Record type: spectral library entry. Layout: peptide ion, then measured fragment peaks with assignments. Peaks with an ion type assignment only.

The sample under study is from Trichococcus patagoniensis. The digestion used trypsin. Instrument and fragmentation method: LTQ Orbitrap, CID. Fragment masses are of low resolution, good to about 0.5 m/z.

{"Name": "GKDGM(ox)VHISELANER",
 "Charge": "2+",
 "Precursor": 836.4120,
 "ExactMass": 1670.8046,
 "peak_list": [[489.25, 138, "y4"], [602.32, 326, "y5"], [677.27, 253, "y12-H2O^2"], [686.55, 966, "y12^2"], [741.17, 313, "b7"], [742.22, 66, "b7 iso1"], [743.92, 460, "y13^2"], [801.28, 131, "y7-NH3"], [818.42, 999, "y7"], [819.36, 329, "y7 iso1"], [827.62, 665, "parent-H2O^2"], [854.33, 434, "b8"], [931.38, 426, "y8"], [932.45, 109, "y8 iso1"], [1068.52, 823, "y9"], [1069.67, 161, "y9 iso1"], [1167.37, 267, "y10"], [1371.60, 181, "y12"], [1497.46, 235, "b14"], [1498.58, 80, "b14 iso1"]]}
Confidence: 0.99

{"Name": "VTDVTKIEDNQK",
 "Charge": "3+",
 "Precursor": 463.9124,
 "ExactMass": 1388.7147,
 "peak_list": [[200.98, 92, "b2"], [389.26, 42, "y3"], [501.14, 159, "b9^2"], [537.90, 119, "y9^2"], [595.31, 999, "y10^2"], [633.17, 25, "y5"], [645.77, 296, "y11^2"], [746.40, 32, "y6"], [757.49, 31, "b7"]]}
Confidence: 0.99

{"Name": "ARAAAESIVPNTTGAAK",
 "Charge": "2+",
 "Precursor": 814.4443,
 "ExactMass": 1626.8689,
 "peak_list": [[570.20, 73, "b6"], [571.24, 13, "b6 iso1"], [742.25, 87, "y8-NH3 or a8"], [759.20, 496, "y8"], [760.31, 83, "y8 iso1"], [770.18, 158, "b8"], [858.41, 117, "y9"], [859.35, 38, "y9 iso1"], [869.44, 999, "b9"], [870.47, 118, "b9 iso1"], [1058.17, 87, "y11"], [1059.15, 18, "y11 iso1"], [1080.37, 32, "b11"], [1081.17, 20, "b11 iso1"], [1282.65, 49, "b13"], [1339.44, 32, "b14"], [1410.54, 112, "b15"], [1411.60, 23, "b15 iso1"], [1481.61, 92, "b16"], [1482.78, 41, "b16 iso1"]]}
Confidence: 0.99